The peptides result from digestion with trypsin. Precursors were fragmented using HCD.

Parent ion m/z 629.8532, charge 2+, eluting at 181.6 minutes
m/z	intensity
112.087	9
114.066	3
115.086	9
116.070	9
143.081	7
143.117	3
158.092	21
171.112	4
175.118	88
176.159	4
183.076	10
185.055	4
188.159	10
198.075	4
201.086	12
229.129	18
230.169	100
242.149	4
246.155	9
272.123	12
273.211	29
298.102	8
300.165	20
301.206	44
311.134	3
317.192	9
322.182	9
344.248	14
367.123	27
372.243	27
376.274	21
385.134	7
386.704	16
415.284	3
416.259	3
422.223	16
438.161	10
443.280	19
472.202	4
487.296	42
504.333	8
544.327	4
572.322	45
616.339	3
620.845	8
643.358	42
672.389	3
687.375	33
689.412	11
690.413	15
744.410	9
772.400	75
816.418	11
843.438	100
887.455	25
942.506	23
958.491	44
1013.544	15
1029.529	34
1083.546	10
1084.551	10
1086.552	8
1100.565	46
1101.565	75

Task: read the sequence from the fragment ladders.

The 2+ precursor at m/z 629.8532 corresponds to a neutral mass of 1257.692 Da.

The y series is read from the C-terminus and starts from water plus a proton (19.018):
y1 175.118: +156.100 = R
y2 246.155: +71.037 = A
y3 317.192: +71.037 = A
y4 416.259: +99.067 = V
y5 487.296: +71.037 = A
y6 616.339: +129.043 = E
y7 687.375: +71.036 = A
y8 816.418: +129.043 = E
y9 887.455: +71.037 = A
y10 958.491: +71.036 = A
From the last y ion to the whole peptide (MH+): 300.21 = A with the terminal +229.16

The b series is read from the N-terminus and starts from a proton (1.007):
b1 301.206: +300.199 = A with the terminal +229.16
b2 372.243: +71.037 = A
b3 443.280: +71.037 = A
b4 572.322: +129.042 = E
b5 643.358: +71.036 = A
b6 772.400: +129.042 = E
b7 843.438: +71.038 = A
b8 942.506: +99.068 = V
b9 1013.544: +71.038 = A
Going from the last b ion to the whole peptide (MH+ minus water): 227.14 = maybe A + R, or L/I + N, or Q + V; order not shown

The peptide matched here is [TMT6plex]-AAAEAEAVAAR; its mass is calculated as 1257.688 Da.

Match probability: 0.99
Peak assignments: 112.087 is immonium R-NH3, 115.086 is internal-AA-CO, 143.081 is internal-AA, 143.117 is internal-AV-CO, 158.092 is y1-NH3+, 171.112 is internal-AV, 175.118 is y1+, 183.076 is internal-AE-H2O, 201.086 is internal-AE, 229.129 is y2-NH3+, 230.169 is tag ion, 242.149 is internal-AVA, 246.155 is y2+, 272.123 is internal-AAE, 273.211 is a1+, 300.165 is y3-NH3+, 301.206 is b1+, 317.192 is y3+, 344.248 is a2+, 372.243 is b2+, 415.284 is a3+, 416.259 is y4+, 443.280 is b3+, 487.296 is y5+, 544.327 is a4+, 572.322 is b4+, 616.339 is y6+, 620.845 is parent-H2O++, 643.358 is b5+, 687.375 is y7+, 744.410 is a6+, 772.400 is b6+, 816.418 is y8+, 843.438 is b7+, 887.455 is y9+, 942.506 is b8+, 958.491 is y10+, 1013.544 is b9+